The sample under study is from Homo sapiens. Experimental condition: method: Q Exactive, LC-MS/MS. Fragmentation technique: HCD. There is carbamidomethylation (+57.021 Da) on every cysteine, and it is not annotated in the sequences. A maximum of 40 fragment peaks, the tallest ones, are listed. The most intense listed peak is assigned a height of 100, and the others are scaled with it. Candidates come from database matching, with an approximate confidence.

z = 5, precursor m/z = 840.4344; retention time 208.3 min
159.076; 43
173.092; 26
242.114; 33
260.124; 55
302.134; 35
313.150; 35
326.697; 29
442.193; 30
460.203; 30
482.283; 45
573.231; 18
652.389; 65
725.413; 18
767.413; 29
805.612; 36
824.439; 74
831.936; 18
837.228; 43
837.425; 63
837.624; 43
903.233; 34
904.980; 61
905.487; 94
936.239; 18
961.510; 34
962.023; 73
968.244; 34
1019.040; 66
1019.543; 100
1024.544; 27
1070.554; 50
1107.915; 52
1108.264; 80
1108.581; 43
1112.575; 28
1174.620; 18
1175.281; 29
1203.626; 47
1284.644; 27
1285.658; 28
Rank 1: TGTAEMSSILEERILGADTSVDLEETGRVLSIGDGIARVH, probability 90%
Modifications: none
Formula: C176H297N51O65S
Calculated mass: 4197.1223 Da
Bond coverage: 13 of 39
Source protein: ATP synthase F(1) complex subunit alpha, mitochondrial (ATP5F1A, P25705)
Residues: 46-85
Taxon: Homo sapiens
Peak annotations:
- 159.08: b2
- 173.09: int. TA
- 242.11: b3-H2O
- 260.12: b3
- 302.13: int. TAE
- 313.15: b4-H2O
- 326.70: y6++
- 442.19: b5-H2O
- 460.20: b5
- 482.28: y4
- 573.23: b6-H2O
- 652.39: y6
- 725.41: y14++
- 767.41: y7
- 824.44: y8
- 831.94: y16-NH3++
- 837.43: y24+++
- 904.98: y17++
- 905.49: y17++ isotope
- 961.51: y18++
- 1019.04: y19++
- 1019.54: y19++ isotope
- 1024.54: y10